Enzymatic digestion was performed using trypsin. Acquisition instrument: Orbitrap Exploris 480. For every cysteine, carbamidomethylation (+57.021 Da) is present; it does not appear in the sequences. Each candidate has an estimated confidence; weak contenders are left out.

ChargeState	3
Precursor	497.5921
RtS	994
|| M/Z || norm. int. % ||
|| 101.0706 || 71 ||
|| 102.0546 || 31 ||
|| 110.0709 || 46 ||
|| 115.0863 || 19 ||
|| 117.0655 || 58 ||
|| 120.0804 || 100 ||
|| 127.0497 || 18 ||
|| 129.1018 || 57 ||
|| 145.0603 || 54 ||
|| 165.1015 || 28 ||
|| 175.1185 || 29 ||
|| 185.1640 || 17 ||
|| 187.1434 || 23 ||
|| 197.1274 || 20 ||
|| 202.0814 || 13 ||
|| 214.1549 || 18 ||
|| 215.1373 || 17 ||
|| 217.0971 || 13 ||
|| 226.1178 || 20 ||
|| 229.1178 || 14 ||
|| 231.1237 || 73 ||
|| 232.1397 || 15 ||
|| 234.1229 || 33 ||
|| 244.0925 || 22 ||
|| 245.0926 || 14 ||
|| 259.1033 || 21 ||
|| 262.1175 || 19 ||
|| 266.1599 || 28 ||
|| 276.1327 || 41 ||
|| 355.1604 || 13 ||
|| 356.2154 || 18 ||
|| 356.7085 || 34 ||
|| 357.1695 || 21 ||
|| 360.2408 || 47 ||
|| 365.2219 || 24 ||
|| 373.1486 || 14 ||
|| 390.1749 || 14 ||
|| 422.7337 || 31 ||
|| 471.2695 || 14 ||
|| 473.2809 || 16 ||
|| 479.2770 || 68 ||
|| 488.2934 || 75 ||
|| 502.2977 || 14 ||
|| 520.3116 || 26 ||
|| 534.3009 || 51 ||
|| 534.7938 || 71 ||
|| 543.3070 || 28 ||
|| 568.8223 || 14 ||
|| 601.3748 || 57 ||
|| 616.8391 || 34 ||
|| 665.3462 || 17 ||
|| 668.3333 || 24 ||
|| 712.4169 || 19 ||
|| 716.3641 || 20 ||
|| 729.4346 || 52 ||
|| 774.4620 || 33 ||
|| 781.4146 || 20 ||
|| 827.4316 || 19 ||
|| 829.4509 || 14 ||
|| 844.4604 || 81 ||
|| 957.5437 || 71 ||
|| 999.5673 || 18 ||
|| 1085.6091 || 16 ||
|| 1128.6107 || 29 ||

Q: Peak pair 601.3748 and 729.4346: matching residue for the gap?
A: The gap amounts to 128.0598; the matching residue is glutamine (Q) at residue mass 128.0586.

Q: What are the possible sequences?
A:
- GSNFQLDQLQGRK 90%

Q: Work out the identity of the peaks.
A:
m/z 120.0804: Imm-F
m/z 844.4604: y7
m/z 488.2934: y4
m/z 101.0706: Imm-Q
m/z 534.7938: y9-NH3(2+)
m/z 957.5437: y8
m/z 479.2770: y8(2+)
m/z 117.0655: a2
m/z 129.1018: y1-H2O
m/z 601.3748: y5
m/z 145.0603: b2
m/z 729.4346: y6
m/z 534.3009: y9-H2O(2+)
m/z 276.1327: int FQ
m/z 356.7085: y6-NH3(2+)
m/z 616.8391: y10(2+)
m/z 234.1229: int NF-CO
m/z 422.7337: y7(2+)
m/z 543.3070: y9(2+)
m/z 365.2219: y6(2+)
m/z 244.0925: int DQ
m/z 259.1033: b3
m/z 712.4169: y6-NH3
m/z 262.1175: int NF
m/z 827.4316: y7-NH3
m/z 127.0497: b2-H2O
m/z 665.3462: y11-NH3(2+)
m/z 1085.6091: y9
m/z 229.1178: int LD
m/z 471.2695: y4-NH3
m/z 390.1749: int NFQ
m/z 202.0814: int SN

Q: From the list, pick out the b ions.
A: b2 and b3.

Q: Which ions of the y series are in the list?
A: y4, y5, y6, y7, y8, y9 and y10.

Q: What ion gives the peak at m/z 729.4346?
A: The ion at m/z 729.4346 is y6, corresponding to the last 6 residues (QLQGRK), charge 1+.

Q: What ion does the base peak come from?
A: mz=120.0804; ion=Imm-F; description=the immonium ion of phenylalanine